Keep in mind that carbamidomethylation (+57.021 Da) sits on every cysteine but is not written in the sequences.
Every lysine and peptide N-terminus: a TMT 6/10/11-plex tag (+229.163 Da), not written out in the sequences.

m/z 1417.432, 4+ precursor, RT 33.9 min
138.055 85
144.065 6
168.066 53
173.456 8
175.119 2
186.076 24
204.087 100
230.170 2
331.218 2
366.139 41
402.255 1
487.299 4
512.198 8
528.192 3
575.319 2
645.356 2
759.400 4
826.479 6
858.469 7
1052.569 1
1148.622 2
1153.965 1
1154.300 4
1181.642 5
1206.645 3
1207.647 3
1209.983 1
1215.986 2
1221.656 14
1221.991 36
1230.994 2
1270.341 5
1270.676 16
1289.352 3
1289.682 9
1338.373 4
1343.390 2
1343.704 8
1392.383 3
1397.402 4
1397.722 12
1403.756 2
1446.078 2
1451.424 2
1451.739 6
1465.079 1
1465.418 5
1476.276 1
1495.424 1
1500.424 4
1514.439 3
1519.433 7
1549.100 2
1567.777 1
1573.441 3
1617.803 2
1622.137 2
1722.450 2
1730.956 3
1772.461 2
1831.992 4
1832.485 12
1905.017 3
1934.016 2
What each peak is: 175.119 y1; 487.299 y5; 826.479 y8; 1052.569 y10; 575.319 y11(2+); 1206.645 y12; 331.218 b1; 402.255 b2; 645.356 b4; 759.400 b5; 858.469 b6; 1289.682 y13-H2O; 138.055 HexNAc fragment; 144.065 HexNAc fragment; 168.066 HexNAc-2H2O; 186.076 HexNAc-H2O; 204.087 HexNAc; 366.139 HexHexNAc; 512.198 HexHexNAcFuc; 528.192 Hex2HexNAc; 1153.965 Y0(3+); 1221.656 Y1(3+); 1270.341 Y1+Fuc(3+); 1289.352 Y2(3+); 1831.992 Y1(2+); 1905.017 Y1+Fuc(2+); 230.170 whole tag; 1154.300 Y0(3+) M+1; 1207.647 y12 M+1; 1221.991 Y1(3+) M+1; 1270.676 Y1+Fuc(3+) M+1; 1832.485 Y1(2+) M+1
Proposed peptides:
#1 TAGWNVPIGTLRPFLNWTGPPEPIEAAVAR plus an N-glycan near 2206 Da; its composition is open, taking the precursor as the M+1 isotope peak: 0.90
Measured neutral mass: 5665.699 Da

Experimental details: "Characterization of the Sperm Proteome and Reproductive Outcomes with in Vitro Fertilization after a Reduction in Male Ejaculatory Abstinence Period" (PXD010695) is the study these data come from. Sample origin: Homo sapiens. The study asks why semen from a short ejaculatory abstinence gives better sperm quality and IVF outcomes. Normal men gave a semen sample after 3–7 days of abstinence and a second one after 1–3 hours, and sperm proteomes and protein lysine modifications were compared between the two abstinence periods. Sample conditions: material: sperm from semen; clinical group: normal. Peptides were generated by digestion with trypsin. The instrument was Orbitrap Fusion, and the fragmentation method was HCD.